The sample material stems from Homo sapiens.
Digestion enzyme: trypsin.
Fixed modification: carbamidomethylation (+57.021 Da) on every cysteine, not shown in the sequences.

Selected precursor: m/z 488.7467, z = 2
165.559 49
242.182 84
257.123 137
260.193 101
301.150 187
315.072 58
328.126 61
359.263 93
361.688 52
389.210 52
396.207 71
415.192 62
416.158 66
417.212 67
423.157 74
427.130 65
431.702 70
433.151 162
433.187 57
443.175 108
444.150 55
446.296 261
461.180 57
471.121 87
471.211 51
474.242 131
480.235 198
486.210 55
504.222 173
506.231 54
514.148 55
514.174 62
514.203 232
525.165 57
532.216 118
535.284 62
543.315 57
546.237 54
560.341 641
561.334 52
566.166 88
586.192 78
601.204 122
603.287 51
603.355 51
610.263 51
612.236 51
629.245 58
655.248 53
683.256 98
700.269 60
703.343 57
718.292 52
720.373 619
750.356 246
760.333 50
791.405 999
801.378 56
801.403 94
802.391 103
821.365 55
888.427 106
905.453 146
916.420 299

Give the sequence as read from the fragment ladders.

The precursor at m/z 488.7467 with charge 2+ has a neutral mass of 975.479 Da.

y series, reading in from the C-terminus, initial value water plus a proton (19.018):
y2 260.193: +241.175 = possibly K + L/I
y3 359.263: +99.070 = V
y4 446.296: +87.033 = S
y5 560.341: +114.045 = N
y6 720.373: +160.032 = C(+57.02)
y7 791.405: +71.032 = A
y8 905.453: +114.048 = N
Last y ion to MH+: 71.03 = A

Combined: ANACNSV{241.175}. These steps give only the mass of each gap.

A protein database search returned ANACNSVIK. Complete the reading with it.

Gap 241.175 -> IK (241.179)
Total: 975.481 Da calculated, 975.479 Da from the precursor.

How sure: high, 99%
Peak labels: 791.405 = y7; 560.341 = y5; 720.373 = y6; 446.296 = y4; 480.235 = prec-17^2; 301.150 = int(NSV); 433.151 = int(ACNS); 905.453 = y8; 257.123 = b3; 601.204 = b6-17; 888.427 = y8-17; 260.193 = y2; 359.263 = y3; 396.207 = y7^2; 514.174 = b5-17; 700.269 = b7-17; 543.315 = y5-17; 461.180 = int(CNSV); 703.343 = y6-17